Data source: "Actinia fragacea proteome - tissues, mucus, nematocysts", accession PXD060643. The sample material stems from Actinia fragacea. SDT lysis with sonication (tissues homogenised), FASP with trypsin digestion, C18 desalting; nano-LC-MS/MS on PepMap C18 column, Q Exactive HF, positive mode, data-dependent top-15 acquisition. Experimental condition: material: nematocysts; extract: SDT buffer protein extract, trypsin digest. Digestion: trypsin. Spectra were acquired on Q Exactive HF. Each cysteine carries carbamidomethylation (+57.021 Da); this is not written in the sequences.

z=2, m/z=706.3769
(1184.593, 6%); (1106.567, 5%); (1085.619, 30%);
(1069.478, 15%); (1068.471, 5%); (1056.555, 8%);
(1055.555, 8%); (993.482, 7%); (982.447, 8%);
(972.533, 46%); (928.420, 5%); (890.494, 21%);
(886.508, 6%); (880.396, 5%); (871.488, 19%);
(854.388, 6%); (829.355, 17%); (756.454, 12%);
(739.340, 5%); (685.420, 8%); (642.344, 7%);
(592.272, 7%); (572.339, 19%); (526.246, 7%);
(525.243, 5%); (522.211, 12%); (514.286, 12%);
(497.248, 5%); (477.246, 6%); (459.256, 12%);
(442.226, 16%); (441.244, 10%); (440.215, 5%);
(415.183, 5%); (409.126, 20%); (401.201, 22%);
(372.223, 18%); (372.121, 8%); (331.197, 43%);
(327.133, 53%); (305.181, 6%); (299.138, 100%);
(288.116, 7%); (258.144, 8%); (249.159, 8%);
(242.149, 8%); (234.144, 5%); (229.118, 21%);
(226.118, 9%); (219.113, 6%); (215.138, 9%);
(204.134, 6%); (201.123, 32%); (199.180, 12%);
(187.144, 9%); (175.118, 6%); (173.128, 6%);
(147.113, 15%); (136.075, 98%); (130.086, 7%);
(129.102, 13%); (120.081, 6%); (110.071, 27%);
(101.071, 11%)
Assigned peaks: 147.113 (y_1+ +K), 234.144 (y_2+ +S), 331.197 (y_3+ +P), 459.256 (y_4+ +Q), 572.339 (y_5+ +I), 685.420 (y_6+ +I), 756.454 (y_7+ +A), 871.488 (y_8+ +D), 972.533 (y_9+ +T), 1085.619 (y_10+ +I), 327.133 (b_2+ +YY), 440.215 (b_3+ +I), 129.102 (y_1-H2O+), 130.086 (y_1-NH3+), 441.244 (y_4-H2O+), 442.226 (y_4-NH3+), 299.138 (a_2+), 187.144 (int(IT-CO)), 215.138 (int(IT)), 226.118 (int(QP)), 242.149 (int(IQ)), 288.116 (int(TDA)), 401.201 (int(ITDA)), 101.071 (immonium Q), 136.075 (immonium Y)
Shortlist: {"YYITDAIIQPSK": "99%"}
Mods: none; Molecular formula: C66H102N14O20; Precursor error: -0.2 ppm; Matched intensity: 60%; Bond coverage: 10 of 11; Protein match: Uncharacterized protein LOC116292758 (LOC116292758, A0A6P8HTF7); Precursor neutral mass: 1410.739 Da